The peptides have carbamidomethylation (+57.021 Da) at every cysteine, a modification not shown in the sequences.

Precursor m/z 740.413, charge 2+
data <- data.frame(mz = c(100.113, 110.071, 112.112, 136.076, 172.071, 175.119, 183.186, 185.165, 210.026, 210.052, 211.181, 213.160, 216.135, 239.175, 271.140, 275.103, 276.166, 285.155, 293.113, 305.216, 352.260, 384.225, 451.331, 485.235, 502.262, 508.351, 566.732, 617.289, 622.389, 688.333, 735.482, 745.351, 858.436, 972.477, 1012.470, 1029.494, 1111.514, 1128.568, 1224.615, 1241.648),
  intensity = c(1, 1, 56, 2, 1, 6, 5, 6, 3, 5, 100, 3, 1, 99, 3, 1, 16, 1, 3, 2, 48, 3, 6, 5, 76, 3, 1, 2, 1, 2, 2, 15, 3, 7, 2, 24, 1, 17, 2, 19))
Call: (+26)-VILVGNLGADPETR
Posterior probability: 85%
Alternative assignments: none
Calculated monoisotopic mass: 1478.8093 Da | Explained intensity: 85% | Bonds covered: 11 of 13 | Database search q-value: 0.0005 | Precursor neutral mass: 1478.811 Da | Residues the ladder does not order: V1-I2, P11-E12
Fragment assignments: 172.071 internal GN, 175.119 y1, 185.165 internal LV-CO, 211.181 a2, 213.160 internal LV, 239.175 b2, 271.140 internal VGN, 276.166 y2, 285.155 internal GNL, 352.260 b3, 384.225 internal LVGN, 451.331 b4, 485.235 y4-NH3, 502.262 y4, 508.351 b5, 617.289 y5, 622.389 b6, 688.333 y6, 735.482 b7, 745.351 y7, 858.436 y8, 972.477 y9, 1012.470 y10-NH3, 1029.494 y10, 1128.568 y11, 1224.615 y12-NH3, 1241.648 y12

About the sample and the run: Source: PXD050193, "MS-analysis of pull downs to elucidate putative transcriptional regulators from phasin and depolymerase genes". Taxonomy: Cupriavidus necator H16. Sample conditions: strain: Re2058/pCB113 (derived from H16); material: promoter pull-down eluate from crude protein extract; medium: mineral salts medium with canola oil and urea; treatment: promoter DNA pull-down. Peptides were generated by digestion with trypsin. Note that the instrument was Q Exactive HF. These are deconvoluted peaks, so an ion of higher charge, the precursor included, can appear at its 1+ m/z.